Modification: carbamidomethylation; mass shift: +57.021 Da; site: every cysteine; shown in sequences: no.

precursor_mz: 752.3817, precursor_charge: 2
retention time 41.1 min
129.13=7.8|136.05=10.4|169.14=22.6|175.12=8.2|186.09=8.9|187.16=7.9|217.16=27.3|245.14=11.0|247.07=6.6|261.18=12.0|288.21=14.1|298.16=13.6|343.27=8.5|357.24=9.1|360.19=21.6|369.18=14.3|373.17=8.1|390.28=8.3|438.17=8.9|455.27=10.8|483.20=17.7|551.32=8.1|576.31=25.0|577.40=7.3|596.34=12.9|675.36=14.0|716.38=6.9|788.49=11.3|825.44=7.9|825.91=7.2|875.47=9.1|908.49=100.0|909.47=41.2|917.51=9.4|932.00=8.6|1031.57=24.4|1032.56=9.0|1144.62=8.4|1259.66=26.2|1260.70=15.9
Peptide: IMDLNELVWENK, 0.99
Theoretical neutral mass: 1502.7439 Da
Error: +3.3 ppm
Explained intensity: 43%
Cleavages seen: 9 of 11
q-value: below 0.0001
Protein match: PRTase-CE domain-containing protein (Nmar_1474, A9A4R6)
Protein positions: 17-28
Organism: Nitrosopumilus maritimus
Residues the ladder does not order: I1-M2, N11-K12
Peak identities: 129.13 (y1-H2O); 217.16 (a2); 245.14 (b2); 261.18 (y2); 360.19 (b3); 373.17 (y3-NH3); 390.28 (y3); 455.27 (b4-H2O); 576.31 (y4); 577.40 (y4 M+1); 675.36 (y5); 716.38 (b6); 788.49 (y6); 917.51 (y7); 1031.57 (y8); 1032.56 (y8 M+1); 1144.62 (y9); 1259.66 (y10); 1260.70 (y10 M+1)

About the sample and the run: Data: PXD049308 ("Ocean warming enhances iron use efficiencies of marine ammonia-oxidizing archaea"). The sample material stems from Nitrosopumilus maritimus SCM1. Sample details: strain: SCM1; material: whole cells; medium: trace metal clean medium with 1 mM ammonia. The protein sample was treated with trypsin for digestion. The peptides were measured on Orbitrap Fusion. Fragment tolerance: 0.5 m/z.